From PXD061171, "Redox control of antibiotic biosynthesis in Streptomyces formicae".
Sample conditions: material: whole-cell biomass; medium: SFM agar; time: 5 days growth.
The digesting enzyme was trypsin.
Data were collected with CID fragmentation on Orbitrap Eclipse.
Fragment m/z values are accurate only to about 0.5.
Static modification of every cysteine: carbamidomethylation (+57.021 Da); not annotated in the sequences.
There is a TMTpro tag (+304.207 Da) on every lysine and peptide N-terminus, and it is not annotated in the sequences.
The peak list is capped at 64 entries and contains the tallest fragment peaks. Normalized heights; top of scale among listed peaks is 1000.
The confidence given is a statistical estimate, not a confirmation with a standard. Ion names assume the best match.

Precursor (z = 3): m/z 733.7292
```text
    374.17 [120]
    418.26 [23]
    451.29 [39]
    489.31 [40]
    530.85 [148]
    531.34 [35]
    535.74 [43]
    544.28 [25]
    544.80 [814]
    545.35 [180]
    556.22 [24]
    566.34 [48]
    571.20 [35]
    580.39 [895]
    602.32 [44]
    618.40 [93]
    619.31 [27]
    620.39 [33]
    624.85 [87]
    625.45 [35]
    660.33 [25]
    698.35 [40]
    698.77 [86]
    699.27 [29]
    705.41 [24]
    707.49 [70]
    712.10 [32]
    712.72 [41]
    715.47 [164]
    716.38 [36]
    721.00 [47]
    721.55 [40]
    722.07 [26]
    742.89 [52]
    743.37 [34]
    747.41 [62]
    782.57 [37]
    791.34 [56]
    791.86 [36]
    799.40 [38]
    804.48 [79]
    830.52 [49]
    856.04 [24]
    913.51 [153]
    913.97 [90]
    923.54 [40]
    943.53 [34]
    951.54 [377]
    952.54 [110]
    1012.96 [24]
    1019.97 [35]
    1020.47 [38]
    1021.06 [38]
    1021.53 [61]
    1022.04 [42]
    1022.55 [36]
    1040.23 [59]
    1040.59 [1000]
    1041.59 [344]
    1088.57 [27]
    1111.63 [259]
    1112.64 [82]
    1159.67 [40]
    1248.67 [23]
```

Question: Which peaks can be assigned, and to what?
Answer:
  374.17 y_4
  418.26 b_1
  544.80 b_7^2
  580.39 b_8^2
  602.32 y_6
  618.40 b_3
  619.31 b_3 iso1
  624.85 y_12^2
  698.77 y_13^2
  715.47 y_7
  716.38 y_7 iso1
  742.89 b_11^2
  747.41 b_4
  799.40 b_12^2
  804.48 b_5
  830.52 y_8
  913.51 b_14^2
  923.54 a_6
  943.53 y_9
  951.54 b_6
  952.54 b_6 iso1
  1040.59 y_10
  1041.59 y_10 iso1
  1088.57 b_7
  1111.63 y_11
  1112.64 y_11 iso1
  1159.67 b_8
  1248.67 y_12

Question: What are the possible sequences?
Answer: LAEEGFHAPLDLIDGAAR
Conf.: 99%

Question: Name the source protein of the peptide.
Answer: L-fuco-beta-pyranose dehydrogenase (KY5_7377, A0A291QLS4), residues 451 to 468.

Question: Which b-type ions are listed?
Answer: b1, b3, b4, b5, b6, b7, b8, b11, b12 and b14.